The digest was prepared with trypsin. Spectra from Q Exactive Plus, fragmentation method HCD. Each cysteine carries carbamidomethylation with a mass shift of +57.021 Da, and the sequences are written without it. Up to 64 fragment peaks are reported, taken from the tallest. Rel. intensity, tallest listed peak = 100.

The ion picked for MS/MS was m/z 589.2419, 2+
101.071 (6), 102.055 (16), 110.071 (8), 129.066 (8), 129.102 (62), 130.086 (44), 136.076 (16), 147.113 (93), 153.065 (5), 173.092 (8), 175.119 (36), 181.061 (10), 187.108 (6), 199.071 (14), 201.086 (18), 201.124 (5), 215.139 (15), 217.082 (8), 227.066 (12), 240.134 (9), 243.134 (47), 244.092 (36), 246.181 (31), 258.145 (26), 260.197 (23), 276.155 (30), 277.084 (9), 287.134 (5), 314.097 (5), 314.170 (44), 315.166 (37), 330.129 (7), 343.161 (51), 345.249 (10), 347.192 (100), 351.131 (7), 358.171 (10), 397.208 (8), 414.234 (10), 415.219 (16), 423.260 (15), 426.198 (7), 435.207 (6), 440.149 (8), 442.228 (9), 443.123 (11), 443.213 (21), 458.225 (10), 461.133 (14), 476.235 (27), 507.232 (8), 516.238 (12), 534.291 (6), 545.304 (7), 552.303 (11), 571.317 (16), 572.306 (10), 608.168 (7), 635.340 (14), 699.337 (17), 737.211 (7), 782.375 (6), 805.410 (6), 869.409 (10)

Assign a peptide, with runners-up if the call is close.
EDSM[Oxidation]M[Oxidation]EYLK (confident)

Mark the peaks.
147.113: y1, 260.197: y2, 423.260: y3, 552.303: y4, 699.337: y5, 129.102: y1-H2O, 130.086: y1-NH3, 534.291: y4-H2O, 635.340: y5-CH4SO, 782.375: y6-CH4SO, 869.409: y7-CH4SO, 227.066: b2-H2O, 314.097: b3-H2O, 461.133: b4-H2O, 608.168: b5-H2O, 737.211: b6-H2O, 102.055: a1, 217.082: a2, 440.149: int. M[Oxidation]EY, 136.076: immonium Y

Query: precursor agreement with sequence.
From the calculated m/z, 589.2412, an error of +1.2 ppm follows.

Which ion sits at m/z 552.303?
The ion observed at m/z 552.303 is y4. It represents the last 4 residues (EYLK), charge 1+.

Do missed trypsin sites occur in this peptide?
Zero.